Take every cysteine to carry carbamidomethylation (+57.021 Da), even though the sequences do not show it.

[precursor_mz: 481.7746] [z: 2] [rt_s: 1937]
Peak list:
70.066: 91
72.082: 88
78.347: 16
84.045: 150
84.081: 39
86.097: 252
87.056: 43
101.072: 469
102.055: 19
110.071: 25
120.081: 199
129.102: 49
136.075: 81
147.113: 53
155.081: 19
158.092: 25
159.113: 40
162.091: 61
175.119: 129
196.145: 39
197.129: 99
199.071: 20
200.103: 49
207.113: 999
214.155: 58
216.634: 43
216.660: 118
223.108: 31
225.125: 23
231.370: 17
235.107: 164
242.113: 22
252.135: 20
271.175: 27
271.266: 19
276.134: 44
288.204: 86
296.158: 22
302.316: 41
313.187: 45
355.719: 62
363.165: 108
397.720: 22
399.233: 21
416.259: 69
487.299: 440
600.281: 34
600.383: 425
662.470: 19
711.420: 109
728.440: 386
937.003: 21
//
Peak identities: 175.12 -> y(1)+, 288.20 -> y(2)+, 416.26 -> y(3)+, 487.30 -> y(4)+, 600.38 -> y(5)+, 728.44 -> y(6)+, 235.11 -> b(2)+, 363.17 -> b(3)+, 158.09 -> y(1)-NH3+, 271.18 -> y(2)-NH3+, 399.23 -> y(3)-NH3+, 711.42 -> y(6)-NH3+, 207.11 -> a(2)+, 200.10 -> internal AQ, 276.13 -> internal FQ, 313.19 -> internal QIA, 84.05 -> imm(Q-NH3), 86.10 -> imm(L/I), 101.07 -> imm(Q), 120.08 -> imm(F)
Top candidate: SFQIAQIR
Probability: 99%
Molecular formula: C43H71N13O12 | Calculated mass: 961.5345 Da | Mass error: +0.1 ppm | Share of listed intensity explained: 76% | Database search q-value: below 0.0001 | From protein: 60S acidic ribosomal protein P0 (QR46_3203, A0A132NS07) | Species: Giardia duodenalis | Observed mass: 961.535 Da | Residues whose order the peaks leave open: S1-F2

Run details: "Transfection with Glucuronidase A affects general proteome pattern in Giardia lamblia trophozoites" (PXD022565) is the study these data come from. Organism of origin: Giardia duodenalis assemblage B. Experimental condition: strain: WBC6; material: trophozoites; genotype: wild type (untransfected); medium: modified TYI-S-33. The digest was prepared with trypsin. The mass spectrometer used was Q Exactive HF, with HCD as the fragmentation method.